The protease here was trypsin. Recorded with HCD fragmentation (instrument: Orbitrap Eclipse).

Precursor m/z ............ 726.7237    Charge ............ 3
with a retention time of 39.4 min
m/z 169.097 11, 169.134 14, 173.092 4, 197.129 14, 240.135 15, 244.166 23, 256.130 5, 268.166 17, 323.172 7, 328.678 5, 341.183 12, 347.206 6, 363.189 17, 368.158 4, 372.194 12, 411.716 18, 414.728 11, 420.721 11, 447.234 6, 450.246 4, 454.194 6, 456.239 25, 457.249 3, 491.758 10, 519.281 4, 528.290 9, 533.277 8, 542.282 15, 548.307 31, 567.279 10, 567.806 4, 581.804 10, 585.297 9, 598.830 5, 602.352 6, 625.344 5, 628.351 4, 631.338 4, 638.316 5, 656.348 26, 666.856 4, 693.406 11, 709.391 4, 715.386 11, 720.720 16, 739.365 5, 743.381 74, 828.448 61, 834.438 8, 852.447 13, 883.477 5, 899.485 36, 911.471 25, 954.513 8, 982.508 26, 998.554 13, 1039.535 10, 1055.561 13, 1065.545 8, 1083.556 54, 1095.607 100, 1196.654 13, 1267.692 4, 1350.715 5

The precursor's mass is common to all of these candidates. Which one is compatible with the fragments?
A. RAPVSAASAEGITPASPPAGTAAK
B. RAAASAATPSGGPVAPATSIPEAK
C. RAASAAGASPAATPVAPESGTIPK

Option C, RAASAAGASPAATPVAPESGTIPK. Matched b and y ions stand at 1 for A, 2 for B and 26 for C.

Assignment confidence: near certain
Peak annotations: 169.097: int PA, 169.134: int PV-CO, 173.092: int AT, 197.129: int PV, 240.135: int PAA, 244.166: y2, 256.130: int ASP, 268.166: int PVA, 328.678: b8++, 341.183: int PAAT, 363.189: b9-H2O++, 372.194: b9++, 411.716: b10-H2O++, 414.728: y8++, 420.721: b10++, 447.234: b11-H2O++, 450.246: y9++, 456.239: b11++, 457.249: b5, 491.758: b12++, 528.290: b6, 533.277: b13-H2O++, 542.282: b13++, 548.307: y11++, 581.804: b14-H2O++, 598.830: y12++, 602.352: y6, 625.344: y13-H2O++, 628.351: a8, 631.338: b15-H2O++, 656.348: b8, 666.856: b16-H2O++, 709.391: y15-H2O++, 715.386: b17-H2O++, 720.720: parent-H2O+++, 743.381: b9, 828.448: y8, 852.447: y19-H2O++, 883.477: a11, 899.485: y9, 911.471: b11, 954.513: a12, 982.508: b12, 998.554: y10, 1055.561: a13, 1065.545: b13-H2O, 1083.556: b13, 1095.607: y11, 1196.654: y12, 1267.692: y13, 1350.715: b16